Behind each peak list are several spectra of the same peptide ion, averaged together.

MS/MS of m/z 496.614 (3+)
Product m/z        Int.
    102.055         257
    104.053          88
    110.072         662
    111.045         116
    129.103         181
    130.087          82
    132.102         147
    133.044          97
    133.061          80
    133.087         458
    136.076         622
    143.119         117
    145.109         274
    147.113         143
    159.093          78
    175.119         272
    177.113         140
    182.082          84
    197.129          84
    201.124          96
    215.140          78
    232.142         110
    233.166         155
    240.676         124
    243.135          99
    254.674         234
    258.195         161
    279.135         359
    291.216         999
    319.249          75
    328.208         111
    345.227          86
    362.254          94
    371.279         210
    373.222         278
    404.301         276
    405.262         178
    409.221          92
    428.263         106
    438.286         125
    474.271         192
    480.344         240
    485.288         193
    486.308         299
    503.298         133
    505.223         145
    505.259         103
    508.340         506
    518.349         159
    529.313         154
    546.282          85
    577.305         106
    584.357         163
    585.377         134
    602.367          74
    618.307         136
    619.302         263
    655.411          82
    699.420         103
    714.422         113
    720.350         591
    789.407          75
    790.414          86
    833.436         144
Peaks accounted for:
y1: 175.119
y2: 232.142
y3: 345.227
y4: 505.259
y5: 619.302
y6: 720.350
y7: 833.436
b1: 258.195
b2: 371.279
b3: 508.340
b3(2+): 254.674
b4: 655.411
b4(2+): 328.208
a3: 480.344
imm(H): 110.072
imm(C(cam)): 133.044
tag ion: 145.109
ID: [+144.1021]-ILHFITNC[+57.0215]IGR
Confidence: 99%
Modifications: an iTRAQ 4-plex tag on the N-terminus and carbamidomethylation on C8; Calculated monoisotopic mass: 1486.8200 Da; Intensity explained: 34%; Bonds covered: 10 of 10

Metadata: Organism: Plasmodium falciparum. Dissociation method: HCD.